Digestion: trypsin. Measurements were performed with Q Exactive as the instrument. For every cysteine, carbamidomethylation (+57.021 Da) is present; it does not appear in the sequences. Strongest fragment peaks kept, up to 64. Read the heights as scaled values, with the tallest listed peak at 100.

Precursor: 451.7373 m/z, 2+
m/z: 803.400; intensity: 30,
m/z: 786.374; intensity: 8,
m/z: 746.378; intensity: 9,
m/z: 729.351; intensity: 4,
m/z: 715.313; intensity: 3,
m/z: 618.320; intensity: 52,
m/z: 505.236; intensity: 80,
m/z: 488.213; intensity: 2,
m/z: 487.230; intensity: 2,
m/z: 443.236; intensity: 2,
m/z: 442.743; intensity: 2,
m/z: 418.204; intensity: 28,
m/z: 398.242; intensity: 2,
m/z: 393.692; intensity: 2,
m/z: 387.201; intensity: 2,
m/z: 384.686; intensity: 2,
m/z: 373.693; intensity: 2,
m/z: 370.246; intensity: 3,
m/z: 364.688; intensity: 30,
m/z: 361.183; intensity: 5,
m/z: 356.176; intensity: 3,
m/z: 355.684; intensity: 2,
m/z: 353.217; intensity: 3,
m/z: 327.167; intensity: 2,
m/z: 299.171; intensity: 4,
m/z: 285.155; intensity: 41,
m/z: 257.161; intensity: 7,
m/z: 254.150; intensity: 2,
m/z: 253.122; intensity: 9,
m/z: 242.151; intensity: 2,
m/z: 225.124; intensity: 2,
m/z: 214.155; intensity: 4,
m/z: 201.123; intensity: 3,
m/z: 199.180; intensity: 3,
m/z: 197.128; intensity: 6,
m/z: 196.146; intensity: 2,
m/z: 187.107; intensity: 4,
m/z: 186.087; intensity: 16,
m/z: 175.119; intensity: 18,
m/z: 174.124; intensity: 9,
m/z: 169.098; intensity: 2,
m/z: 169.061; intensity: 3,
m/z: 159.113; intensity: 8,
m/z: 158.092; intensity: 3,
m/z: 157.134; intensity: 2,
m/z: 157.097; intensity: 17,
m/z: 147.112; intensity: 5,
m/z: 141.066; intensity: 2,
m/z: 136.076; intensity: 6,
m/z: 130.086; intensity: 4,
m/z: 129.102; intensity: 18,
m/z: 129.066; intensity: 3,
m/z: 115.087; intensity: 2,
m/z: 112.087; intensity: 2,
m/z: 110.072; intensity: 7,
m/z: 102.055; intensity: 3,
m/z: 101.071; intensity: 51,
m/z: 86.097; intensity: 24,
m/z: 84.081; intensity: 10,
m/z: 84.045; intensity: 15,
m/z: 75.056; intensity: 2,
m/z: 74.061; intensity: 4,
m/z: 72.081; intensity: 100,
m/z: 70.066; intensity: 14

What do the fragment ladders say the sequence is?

Neutral precursor mass: 901.460 Da, from m/z 451.7373 at charge 2+.

Stepping through the y ions from the C-terminus, beginning from water plus a proton (19.018):
y1 175.119: +156.101 = R
y? 361.183: +186.064 = possibly W, or A + D, or E + G
y? 418.204: +57.021 = G
y? 505.236: +87.032 = S
y? 618.320: +113.084 = L/I
y? 746.378: +128.058 = Q
y? 803.400: +57.022 = G
MH+ - last y ion: 99.07 = V

Here is the b series, read from the N-terminus and starting from a proton (1.007):
b? 157.097: +156.090 = possibly R, or G + V
b? 285.155: +128.058 = Q
b? 398.242: +113.087 = L/I

The steps fix VGQLSG[186.064]R, where a mass stands for residues that they leave open. Leu and Ile weigh the same, so both are written L.

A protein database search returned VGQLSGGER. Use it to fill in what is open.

Gap 186.064 -> GE (186.064)
The whole peptide comes to 901.462 Da, against 901.460 measured.

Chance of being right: 99%
Identified fragments:
72.081,Imm-V
84.045,Imm-E-H2O
86.097,Imm-L/I
101.071,Imm-Q
102.055,Imm-E
112.087,Imm-R-NH3
129.102,a2
157.097,b2
158.092,y1-NH3
175.119,y1
186.087,int GQ
201.123,int LS
214.155,int QL-CO
242.151,int QL
253.122,y5²⁺
257.161,a3
285.155,b3
299.171,int GQL
361.183,y3
364.688,y7-H2O²⁺
370.246,a4
373.693,y7²⁺
393.692,y8-NH3²⁺
398.242,b4
418.204,y4
487.230,y5-H2O
488.213,y5-NH3
505.236,y5
618.320,y6
729.351,y7-NH3
746.378,y7
786.374,y8-NH3
803.400,y8